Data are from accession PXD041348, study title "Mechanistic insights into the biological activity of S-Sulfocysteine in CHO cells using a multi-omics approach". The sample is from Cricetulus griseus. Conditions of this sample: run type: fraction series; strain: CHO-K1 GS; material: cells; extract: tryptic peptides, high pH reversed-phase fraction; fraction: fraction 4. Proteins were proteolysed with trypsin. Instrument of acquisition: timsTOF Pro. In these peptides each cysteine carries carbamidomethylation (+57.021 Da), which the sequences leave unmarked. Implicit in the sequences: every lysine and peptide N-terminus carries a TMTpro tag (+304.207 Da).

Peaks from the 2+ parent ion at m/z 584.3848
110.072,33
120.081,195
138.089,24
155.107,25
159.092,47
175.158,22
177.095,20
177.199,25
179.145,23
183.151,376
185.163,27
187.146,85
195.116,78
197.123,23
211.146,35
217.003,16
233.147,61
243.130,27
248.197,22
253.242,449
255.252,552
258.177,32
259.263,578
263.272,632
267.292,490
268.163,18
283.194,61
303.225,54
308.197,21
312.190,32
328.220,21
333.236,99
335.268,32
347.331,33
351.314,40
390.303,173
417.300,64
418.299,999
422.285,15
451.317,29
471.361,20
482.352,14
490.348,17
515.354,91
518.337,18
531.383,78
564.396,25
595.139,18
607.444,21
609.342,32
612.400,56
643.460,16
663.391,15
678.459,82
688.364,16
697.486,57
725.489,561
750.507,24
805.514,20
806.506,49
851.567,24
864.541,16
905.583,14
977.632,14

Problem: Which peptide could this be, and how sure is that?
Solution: LPPLPLTL [0.95]

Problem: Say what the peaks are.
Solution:
418.299 → b(1)
725.489 → b(4)
390.303 → a(1)
515.354 → b(2)
233.147 → y(2)
612.400 → b(3)
312.190 → int PLT
308.197 → int PPL
328.220 → y(3)-H2O
518.337 → int PPLPL

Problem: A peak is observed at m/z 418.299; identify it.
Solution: m/z 418.299 corresponds to b(1), i.e. the first residue (L), charge 1+.

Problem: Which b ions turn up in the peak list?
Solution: b1, b2, b3 and b4.

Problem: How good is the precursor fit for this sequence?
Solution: Since the calculated m/z is 584.3872, the error works out to -4.2 ppm.